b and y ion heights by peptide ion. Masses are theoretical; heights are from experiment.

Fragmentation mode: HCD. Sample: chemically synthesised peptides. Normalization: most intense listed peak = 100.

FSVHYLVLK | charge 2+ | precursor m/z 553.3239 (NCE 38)
147.113 100 y1
235.108 30 b2
260.197 58 y2
317.653 4 b5++
359.265 18 y3
386.739 55 y6++
436.274 5 y7++
471.235 35 b4
472.349 24 y4
479.790 11 y8++
634.298 53 b5
635.413 43 y5
747.382 55 b6
772.472 39 y6
846.451 19 b7
871.540 8 y7
958.572 8 y8

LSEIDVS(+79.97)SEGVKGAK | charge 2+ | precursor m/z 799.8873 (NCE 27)
147.113 31 y1
201.123 32 b2
275.171 35 y3
330.166 86 b3
403.266 32 y4
443.250 29 b4
558.277 48 b5
559.356 35 y6
635.308 37 y12++
657.345 10 b6
688.399 15 y7
691.316 10 b13++
699.829 30 y13++
743.345 41 y14++
775.431 37 y8
942.429 100 y9
1041.498 31 y10
1156.525 60 y11
1269.609 18 y12

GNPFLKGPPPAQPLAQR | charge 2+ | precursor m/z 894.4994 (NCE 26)
175.119 4 y1
269.124 6 b3
374.215 1 y3
416.193 19 b4
529.277 41 b5
537.806 4 y10++
584.352 10 y5
630.365 20 y12++
657.372 8 b6
686.907 9 y13++
712.410 1 y6
714.393 47 b7
808.967 34 y15++
811.446 4 b8
880.500 3 y8
977.553 10 y9
1074.605 73 y10
1076.589 1 b11
1131.627 100 y11
1204.647 4 b12
1259.722 20 y12
1372.806 3 y13

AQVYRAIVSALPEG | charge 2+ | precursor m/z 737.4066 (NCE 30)
200.103 3 b2
205.082 4 y2
299.171 2 b3
302.135 100 y3
401.732 2 b7++
415.219 5 y4
451.266 2 b8++
494.782 2 b9++
618.336 1 b5
802.457 4 b7
901.525 6 b8
988.557 2 b9
1059.595 22 b10
1172.679 60 b11

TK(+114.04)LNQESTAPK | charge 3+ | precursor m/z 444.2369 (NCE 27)
147.113 23 y1
244.166 66 y2
252.145 2 y5++
286.164 11 b4++
315.203 19 y3
344.193 21 b2
350.193 10 b5++
414.714 4 b6++
416.250 24 y4
457.277 14 b3
494.259 2 y9++
503.282 100 y5
571.320 22 b4
632.325 39 y6
699.378 21 b5
760.384 5 y7
828.421 4 b6

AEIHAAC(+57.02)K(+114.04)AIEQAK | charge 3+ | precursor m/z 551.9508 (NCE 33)
147.113 26 y1
201.087 34 b2
218.150 20 y2
314.171 14 b3
346.208 25 y3
451.230 22 b4
475.251 75 y4
522.267 31 b5
531.274 11 y8++
588.335 100 y5
593.304 44 b6
659.372 91 y6
670.841 28 y11++
727.383 22 y12++
753.335 49 b7
995.473 12 b8
1203.615 12 y10

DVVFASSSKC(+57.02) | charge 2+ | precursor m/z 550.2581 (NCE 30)
179.048 10 y1
215.103 100 b2
307.143 14 y2
314.171 48 b3
393.676 3 y7++
394.175 12 y3
443.210 3 y8++
461.239 12 b4
481.208 15 y4
532.277 3 b5
568.240 45 y5
639.277 67 y6
786.345 84 y7
885.413 30 y8

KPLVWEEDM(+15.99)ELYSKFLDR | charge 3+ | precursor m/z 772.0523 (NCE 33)
175.119 73 y1
226.155 23 b2
290.146 12 y2
339.239 18 b3
383.216 9 y6++
403.230 17 y3
438.307 34 b4
464.748 16 y7++
499.253 7 b8++
521.290 10 y8++
550.298 59 y4
572.771 5 b9++
624.387 9 b5
637.292 7 b10++
659.329 9 y10++
678.393 25 y5
716.842 5 y11++
753.429 9 b6
765.425 92 y6
781.364 10 y12++
845.885 5 y13++
882.472 6 b7
928.489 100 y7
938.925 17 y14++
956.464 11 b15++
988.459 14 y15++
997.499 23 b8
1041.573 36 y8
1045.001 6 y16++
1093.527 6 y17++
1144.534 9 b9
1170.615 17 y9
1273.577 14 b10
1317.651 5 y10
1561.720 4 y12

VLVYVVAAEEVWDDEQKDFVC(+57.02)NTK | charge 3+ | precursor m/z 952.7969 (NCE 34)
147.113 5 y1
213.160 100 b2
248.160 7 y2
312.228 41 b3
362.203 45 y3
475.292 21 b4
522.234 30 y4
574.360 7 b5
621.302 11 y5
692.314 3 y11++
749.828 2 y12++
768.371 15 y6
842.867 10 y13++
883.398 17 y7
892.401 8 y14++
956.923 4 y15++
1011.493 12 y8
1021.444 5 y16++
1056.963 8 y17++
1092.481 9 y18++
1139.551 6 y9
1142.015 7 y19++
1191.550 4 y20++
1268.594 7 y10
1273.081 1 y21++
1322.615 2 y22++
1383.621 8 y11
1498.648 12 y12
1684.727 14 y13
1783.796 2 y14
1912.838 2 y15

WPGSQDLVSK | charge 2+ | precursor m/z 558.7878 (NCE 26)
147.113 10 y1
234.145 27 y2
284.139 8 b2
333.213 10 y3
446.297 8 y4
465.748 100 y9++
561.324 7 y5
689.383 7 y6
776.415 32 y7
784.362 2 b7
833.436 45 y8
883.431 7 b8
930.489 72 y9
970.463 2 b9

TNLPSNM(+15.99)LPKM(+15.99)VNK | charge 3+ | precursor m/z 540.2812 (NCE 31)
147.113 9 y1
216.098 90 b2
261.156 7 y2
329.182 9 b3
360.224 3 y3
496.767 2 y8++
507.260 3 y4
513.267 1 b5
553.788 6 y9++
556.792 1 b10++
597.305 19 y10++
645.831 100 y11++
702.373 19 y12++
732.407 16 y6
845.491 4 y7